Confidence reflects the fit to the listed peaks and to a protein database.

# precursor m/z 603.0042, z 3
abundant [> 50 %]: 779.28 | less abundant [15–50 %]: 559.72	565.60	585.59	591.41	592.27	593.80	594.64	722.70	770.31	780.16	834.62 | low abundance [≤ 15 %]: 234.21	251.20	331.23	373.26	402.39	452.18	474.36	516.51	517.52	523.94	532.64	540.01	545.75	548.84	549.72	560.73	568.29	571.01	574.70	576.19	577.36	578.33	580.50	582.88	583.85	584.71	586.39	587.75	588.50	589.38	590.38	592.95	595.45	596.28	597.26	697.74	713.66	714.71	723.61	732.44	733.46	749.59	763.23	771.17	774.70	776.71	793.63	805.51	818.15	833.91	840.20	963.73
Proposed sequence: LHLALLDEDKEAKPSK - secure
Modifications: none | Chemical formula: C80H135N21O26 | Calculated mass: 1805.9887 Da | Mass error: +1.1 ppm | Share of listed intensity explained: 26% | Bonds covered: 5 of 15 | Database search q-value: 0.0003 | Precursor neutral mass: 1805.991 Da
Marked peaks:
234.21 y2 +SK
516.51 y9^2+
722.70 y13^2+
779.28 y14^2+ +L
565.60 y15^3+ +H
251.20 b2 +LH

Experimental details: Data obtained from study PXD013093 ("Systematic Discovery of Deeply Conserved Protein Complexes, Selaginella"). Species: Selaginella moellendorffii. The sample: run type: fraction series; material: green tissue; extract: native protein extract, size exclusion chromatography; fraction: SEC fraction 06. Peptides were generated by digestion with trypsin. Tandem mass spectra were obtained on Orbitrap Fusion Lumos. Fragments were measured at unit resolution, so match them within 0.5 m/z.